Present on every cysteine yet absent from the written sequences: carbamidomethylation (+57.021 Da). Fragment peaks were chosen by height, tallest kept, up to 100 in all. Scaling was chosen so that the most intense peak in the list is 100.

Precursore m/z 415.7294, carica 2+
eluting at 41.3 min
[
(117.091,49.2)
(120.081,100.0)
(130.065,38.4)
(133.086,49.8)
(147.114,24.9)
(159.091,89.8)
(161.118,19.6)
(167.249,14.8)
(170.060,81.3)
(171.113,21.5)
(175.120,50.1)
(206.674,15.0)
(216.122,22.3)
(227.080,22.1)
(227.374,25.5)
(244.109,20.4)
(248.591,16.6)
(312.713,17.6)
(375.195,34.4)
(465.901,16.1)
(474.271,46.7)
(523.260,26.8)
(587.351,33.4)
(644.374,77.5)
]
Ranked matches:
- WGLVAER, probability 0.99
Elemental formula: C38H59N11O10; Error: -0.5 ppm; Explained intensity: 39%; Backbone bonds with an ion: 5 of 6; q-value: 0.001; From protein: Piezo-type mechanosensitive ion channel component 1 (PIEZO1, Q92508); Precursor neutral mass: 829.444 Da; Order not fixed by the main ion series: A5-E6
Peak identities: 175.120 -> y1; 375.195 -> y3; 474.271 -> y4; 587.351 -> y5; 644.374 -> y6; 244.109 -> b2; 159.091 -> imm(W)

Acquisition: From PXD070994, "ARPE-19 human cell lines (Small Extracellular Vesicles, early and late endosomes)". This sample is of Homo sapiens origin. Sample conditions: strain: ARPE-19; material: late endosomes; genotype: wild type. Digestion enzyme: trypsin. Note that the instrument was Q Exactive HF.